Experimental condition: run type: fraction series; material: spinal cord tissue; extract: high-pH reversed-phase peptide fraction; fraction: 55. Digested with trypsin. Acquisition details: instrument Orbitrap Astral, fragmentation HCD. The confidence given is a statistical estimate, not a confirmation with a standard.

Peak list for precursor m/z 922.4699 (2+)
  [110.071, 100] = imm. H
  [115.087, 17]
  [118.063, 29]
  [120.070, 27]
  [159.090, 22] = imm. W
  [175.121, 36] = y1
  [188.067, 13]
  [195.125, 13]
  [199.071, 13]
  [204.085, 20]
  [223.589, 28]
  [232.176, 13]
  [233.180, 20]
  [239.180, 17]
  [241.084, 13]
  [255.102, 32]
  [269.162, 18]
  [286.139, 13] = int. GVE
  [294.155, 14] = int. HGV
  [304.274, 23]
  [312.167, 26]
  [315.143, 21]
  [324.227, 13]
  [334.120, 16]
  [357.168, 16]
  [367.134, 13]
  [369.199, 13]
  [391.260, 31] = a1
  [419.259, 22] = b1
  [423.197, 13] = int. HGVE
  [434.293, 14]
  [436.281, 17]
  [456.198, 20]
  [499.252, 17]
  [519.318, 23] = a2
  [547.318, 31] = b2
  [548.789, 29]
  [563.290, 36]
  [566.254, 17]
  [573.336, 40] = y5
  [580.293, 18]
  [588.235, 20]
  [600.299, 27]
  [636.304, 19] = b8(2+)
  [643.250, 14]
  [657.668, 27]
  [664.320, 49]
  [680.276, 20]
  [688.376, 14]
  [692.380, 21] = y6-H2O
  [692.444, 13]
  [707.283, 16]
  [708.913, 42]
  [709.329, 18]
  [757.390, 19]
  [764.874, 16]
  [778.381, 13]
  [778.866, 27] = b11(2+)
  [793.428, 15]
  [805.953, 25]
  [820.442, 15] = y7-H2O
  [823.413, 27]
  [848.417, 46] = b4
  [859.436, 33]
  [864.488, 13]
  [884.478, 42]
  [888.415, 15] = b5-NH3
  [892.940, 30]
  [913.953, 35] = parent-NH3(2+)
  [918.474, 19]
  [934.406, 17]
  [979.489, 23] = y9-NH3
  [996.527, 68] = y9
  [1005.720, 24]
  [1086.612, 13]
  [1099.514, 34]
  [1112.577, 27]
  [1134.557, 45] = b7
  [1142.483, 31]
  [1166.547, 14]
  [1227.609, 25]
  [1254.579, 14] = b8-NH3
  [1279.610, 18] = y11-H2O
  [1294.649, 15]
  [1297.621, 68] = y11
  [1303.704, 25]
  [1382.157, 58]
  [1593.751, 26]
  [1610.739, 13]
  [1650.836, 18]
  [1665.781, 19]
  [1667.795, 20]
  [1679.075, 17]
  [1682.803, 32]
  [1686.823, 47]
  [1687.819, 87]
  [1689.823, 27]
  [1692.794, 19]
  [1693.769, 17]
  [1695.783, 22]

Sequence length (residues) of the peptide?
A total of 13 residues.

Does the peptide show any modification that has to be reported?
Yes, report a TMTpro tag on the N-terminus.

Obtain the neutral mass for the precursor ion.
1842.925 Da, where the mass equals 2 times (m/z − 1.00728).

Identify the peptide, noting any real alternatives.
(+304.21)-NQWDGTQHGVELR
Confidence: 99%